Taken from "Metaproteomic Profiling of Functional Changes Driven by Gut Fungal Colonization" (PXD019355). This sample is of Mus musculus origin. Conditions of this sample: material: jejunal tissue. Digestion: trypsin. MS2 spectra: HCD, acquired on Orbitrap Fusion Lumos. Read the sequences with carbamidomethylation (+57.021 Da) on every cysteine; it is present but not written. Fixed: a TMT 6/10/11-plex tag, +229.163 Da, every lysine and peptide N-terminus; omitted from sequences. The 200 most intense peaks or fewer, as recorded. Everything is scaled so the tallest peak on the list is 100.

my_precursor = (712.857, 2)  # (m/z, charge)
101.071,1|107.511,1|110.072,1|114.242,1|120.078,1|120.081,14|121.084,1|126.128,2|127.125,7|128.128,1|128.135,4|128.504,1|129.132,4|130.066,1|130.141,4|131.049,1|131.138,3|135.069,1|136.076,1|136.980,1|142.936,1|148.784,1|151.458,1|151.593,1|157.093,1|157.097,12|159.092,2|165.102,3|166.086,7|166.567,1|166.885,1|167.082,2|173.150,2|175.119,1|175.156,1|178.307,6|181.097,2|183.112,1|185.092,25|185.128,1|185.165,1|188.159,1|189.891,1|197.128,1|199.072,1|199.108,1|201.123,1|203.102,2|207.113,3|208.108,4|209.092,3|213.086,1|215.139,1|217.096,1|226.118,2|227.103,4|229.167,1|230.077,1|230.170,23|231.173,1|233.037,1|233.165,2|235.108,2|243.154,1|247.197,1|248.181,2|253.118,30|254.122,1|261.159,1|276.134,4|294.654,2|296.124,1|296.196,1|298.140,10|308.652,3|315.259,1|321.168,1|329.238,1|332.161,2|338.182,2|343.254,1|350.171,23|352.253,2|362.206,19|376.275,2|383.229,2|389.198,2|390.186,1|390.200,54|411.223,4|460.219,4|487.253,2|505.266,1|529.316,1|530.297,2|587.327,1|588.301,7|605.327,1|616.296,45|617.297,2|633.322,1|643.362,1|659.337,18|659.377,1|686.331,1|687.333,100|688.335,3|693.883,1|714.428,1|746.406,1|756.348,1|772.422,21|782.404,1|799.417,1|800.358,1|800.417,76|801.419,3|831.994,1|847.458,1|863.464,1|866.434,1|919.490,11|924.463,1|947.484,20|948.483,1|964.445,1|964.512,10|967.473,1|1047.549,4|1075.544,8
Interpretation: CPEALFQPSF - uncertain or CPEAIFQPSF - uncertain
Precursor neutral mass: 1423.699 Da
Assigned peaks (top candidate): 101.071 -> imm Q, 120.081 -> imm F, 121.084 -> imm F isotope, 126.128 -> reporter ion, 127.125 -> reporter ion, 128.128 -> reporter ion, 128.135 -> reporter ion, 129.132 -> reporter ion, 130.141 -> reporter ion, 131.138 -> reporter ion, 157.097 -> int(PS-28), 166.086 -> y1, 167.082 -> int(PS-18), 185.092 -> int(PS), 185.128 -> int(AL), 199.108 -> int(PE-28), 209.092 -> int(PE-18), 226.118 -> int(QP), 227.103 -> int(PE), 230.170 -> intact tag, 231.173 -> intact tag isotope, 233.165 -> int(LF-28), 235.108 -> y2-18, 253.118 -> y2, 254.122 -> y2 isotope, 261.159 -> int(LF), 276.134 -> int(FQ), 298.140 -> int(PEA), 332.161 -> y3-18, 350.171 -> y3, 362.206 -> a1, 390.200 -> b1, 411.223 -> int(PEAL), 460.219 -> y4-18, 487.253 -> b2, 588.301 -> a3, 616.296 -> b3, 617.297 -> b3 isotope, 659.337 -> a4, 687.333 -> b4, 688.335 -> b4 isotope, 772.422 -> a5, 782.404 -> b5-18, 800.417 -> b5, 801.419 -> b5 isotope, 919.490 -> a6, 947.484 -> b6, 948.483 -> b6 isotope, 1047.549 -> a7, 1075.544 -> b7